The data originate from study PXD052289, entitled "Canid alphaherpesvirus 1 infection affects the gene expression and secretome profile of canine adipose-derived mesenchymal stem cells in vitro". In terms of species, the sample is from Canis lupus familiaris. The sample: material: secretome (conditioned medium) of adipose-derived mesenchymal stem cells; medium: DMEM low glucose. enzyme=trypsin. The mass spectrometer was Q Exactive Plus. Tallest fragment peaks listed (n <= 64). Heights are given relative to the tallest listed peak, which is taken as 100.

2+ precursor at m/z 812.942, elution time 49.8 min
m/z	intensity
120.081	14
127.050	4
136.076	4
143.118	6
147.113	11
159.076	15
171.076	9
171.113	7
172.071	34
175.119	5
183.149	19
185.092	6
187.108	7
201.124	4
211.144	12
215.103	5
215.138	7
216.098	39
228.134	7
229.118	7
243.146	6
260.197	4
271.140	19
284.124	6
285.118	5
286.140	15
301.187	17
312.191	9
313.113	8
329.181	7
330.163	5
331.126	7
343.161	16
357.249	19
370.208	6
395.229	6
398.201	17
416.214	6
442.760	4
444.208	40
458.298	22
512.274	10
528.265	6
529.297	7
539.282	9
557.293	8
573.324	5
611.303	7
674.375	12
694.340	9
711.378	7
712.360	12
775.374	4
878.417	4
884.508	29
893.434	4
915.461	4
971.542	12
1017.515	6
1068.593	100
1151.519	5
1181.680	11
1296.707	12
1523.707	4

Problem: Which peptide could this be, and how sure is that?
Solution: TGGLDLPSPITDTPLK
Confidence: confident
Other possibilities: none in contention

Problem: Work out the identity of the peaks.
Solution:
GL-CO internal: 143.118
y1: 147.113
b2: 159.076
GL internal: 171.113
LP-CO internal: 183.149
PS internal: 185.092
LD-CO internal: 201.124
LP internal: 211.144
IT internal: 215.138
b3: 216.098
GGL internal: 228.134
LD internal: 229.118
y2: 260.197
GLD internal: 286.140
a4: 301.187
PIT internal: 312.191
b4: 329.181
ITD internal: 330.163
GGLD internal: 343.161
y3: 357.249
LPSP internal: 395.229
a5: 416.214
y8++: 442.760
b5: 444.208
y4: 458.298
PITDT internal: 528.265
a6: 529.297
b6-H2O: 539.282
b6: 557.293
y5: 573.324
PSPITD internal: 611.303
y6: 674.375
y8: 884.508
y9: 971.542
y10: 1068.593
y11: 1181.680
y12: 1296.707